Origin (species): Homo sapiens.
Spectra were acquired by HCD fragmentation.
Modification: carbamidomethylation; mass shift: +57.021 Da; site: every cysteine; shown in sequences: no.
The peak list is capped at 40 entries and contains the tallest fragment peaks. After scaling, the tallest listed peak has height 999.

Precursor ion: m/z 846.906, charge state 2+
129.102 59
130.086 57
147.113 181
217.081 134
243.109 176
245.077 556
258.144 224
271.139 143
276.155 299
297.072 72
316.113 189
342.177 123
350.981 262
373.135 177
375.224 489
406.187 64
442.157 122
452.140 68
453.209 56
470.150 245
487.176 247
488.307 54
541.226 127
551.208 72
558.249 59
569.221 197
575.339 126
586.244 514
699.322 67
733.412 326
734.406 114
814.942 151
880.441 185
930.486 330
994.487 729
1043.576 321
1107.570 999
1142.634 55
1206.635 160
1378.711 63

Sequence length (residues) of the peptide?
Number of residues: 16.

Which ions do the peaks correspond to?
129.10 y_1-H2O | 130.09 y_1-NH3 | 147.11 y_1 | 217.08 a_2 | 243.11 internal-AGN | 245.08 b_2 | 258.14 y_2-H2O | 271.14 internal-GNV | 276.16 y_2 | 316.11 b_3 | 342.18 internal-AGNV | 373.14 b_4 | 375.22 y_3 | 470.15 b_5-NH3 | 487.18 b_5 | 488.31 y_4 | 558.25 a_6 | 569.22 b_6-NH3 | 575.34 y_5 | 586.24 b_6 | 733.41 y_7 | 880.44 y_8 | 930.49 y_9-CH4SO | 994.49 y_9 | 1043.58 y_10-CH4SO | 1107.57 y_10 | 1142.63 y_11-CH4SO | 1206.64 y_11

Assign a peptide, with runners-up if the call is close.
DEAGNVLNM[+15.9949]GTSIVEK
Certainty: 0.99

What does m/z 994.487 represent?
At m/z 994.487 the ion is y_9, which denotes the last 9 residues (NMGTSIVEK), charge 1+.

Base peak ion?
m/z 1107.570 is identified as y_10, representing the last 10 residues (LNMGTSIVEK), charge 1+.

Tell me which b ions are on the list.
b2, b3, b4, b5 and b6.

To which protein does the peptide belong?
Beta,beta-carotene 15,15'-dioxygenase (BCO1, Q9HAY6), residues 176 to 191.